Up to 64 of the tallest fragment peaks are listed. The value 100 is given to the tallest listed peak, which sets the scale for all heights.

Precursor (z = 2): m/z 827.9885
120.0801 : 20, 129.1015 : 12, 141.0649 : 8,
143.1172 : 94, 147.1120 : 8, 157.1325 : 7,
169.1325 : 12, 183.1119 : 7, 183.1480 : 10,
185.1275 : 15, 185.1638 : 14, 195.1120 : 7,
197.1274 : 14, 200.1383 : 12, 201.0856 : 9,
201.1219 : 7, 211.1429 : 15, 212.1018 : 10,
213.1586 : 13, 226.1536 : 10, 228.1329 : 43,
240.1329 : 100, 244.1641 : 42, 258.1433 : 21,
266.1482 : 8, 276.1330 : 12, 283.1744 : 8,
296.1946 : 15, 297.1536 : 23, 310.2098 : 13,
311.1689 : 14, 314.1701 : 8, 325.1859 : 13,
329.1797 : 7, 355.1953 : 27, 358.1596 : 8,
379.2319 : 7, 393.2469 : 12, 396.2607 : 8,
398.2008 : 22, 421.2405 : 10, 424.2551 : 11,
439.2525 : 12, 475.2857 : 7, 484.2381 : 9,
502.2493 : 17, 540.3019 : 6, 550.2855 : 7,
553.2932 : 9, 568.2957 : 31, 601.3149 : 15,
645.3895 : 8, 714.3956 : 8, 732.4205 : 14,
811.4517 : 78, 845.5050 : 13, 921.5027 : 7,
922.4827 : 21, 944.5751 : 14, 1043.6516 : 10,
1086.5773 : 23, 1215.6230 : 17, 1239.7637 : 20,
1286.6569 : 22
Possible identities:
1. [Carbamidomethyl]-IGSTPVVVLSGLNTIK (fair, 70%)
2. something unlisted (speculative, 30%)
Peaks accounted for:
120.0801 : 20 "unknown", 129.1015 : 12 "y1-H2O", 141.0649 : 8 "unknown",
143.1172 : 94 "a1", 147.1120 : 8 "y1", 157.1325 : 7 "unknown",
169.1325 : 12 "unknown", 183.1119 : 7 "unknown", 183.1480 : 10 "unknown",
185.1275 : 15 "unknown", 185.1638 : 14 "unknown", 195.1120 : 7 "unknown",
197.1274 : 14 "unknown", 200.1383 : 12 "a2", 201.0856 : 9 "unknown",
201.1219 : 7 "unknown", 211.1429 : 15 "unknown", 212.1018 : 10 "unknown",
213.1586 : 13 "unknown", 226.1536 : 10 "unknown", 228.1329 : 43 "b2",
240.1329 : 100 "LSG-H2O internal", 244.1641 : 42 "unknown", 258.1433 : 21 "LSG internal",
266.1482 : 8 "unknown", 276.1330 : 12 "unknown", 283.1744 : 8 "unknown",
296.1946 : 15 "PVV internal", 297.1536 : 23 "b3-H2O", 310.2098 : 13 "unknown",
311.1689 : 14 "LNT-H2O internal", 314.1701 : 8 "unknown", 325.1859 : 13 "unknown",
329.1797 : 7 "LNT internal", 355.1953 : 27 "unknown", 358.1596 : 8 "unknown",
379.2319 : 7 "unknown", 393.2469 : 12 "unknown", 396.2607 : 8 "unknown",
398.2008 : 22 "b4-H2O", 421.2405 : 10 "unknown", 424.2551 : 11 "unknown",
439.2525 : 12 "unknown", 475.2857 : 7 "y4", 484.2381 : 9 "unknown",
502.2493 : 17 "unknown", 540.3019 : 6 "unknown", 550.2855 : 7 "unknown",
553.2932 : 9 "unknown", 568.2957 : 31 "unknown", 601.3149 : 15 "unknown",
645.3895 : 8 "y6", 714.3956 : 8 "unknown", 732.4205 : 14 "y7",
811.4517 : 78 "unknown", 845.5050 : 13 "y8", 921.5027 : 7 "unknown",
922.4827 : 21 "unknown", 944.5751 : 14 "y9", 1043.6516 : 10 "unknown",
1086.5773 : 23 "unknown", 1215.6230 : 17 "unknown", 1239.7637 : 20 "y12",
1286.6569 : 22 "unknown"

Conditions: The peptides come from proteins digested with trypsin. MS/MS fragmentation: HCD.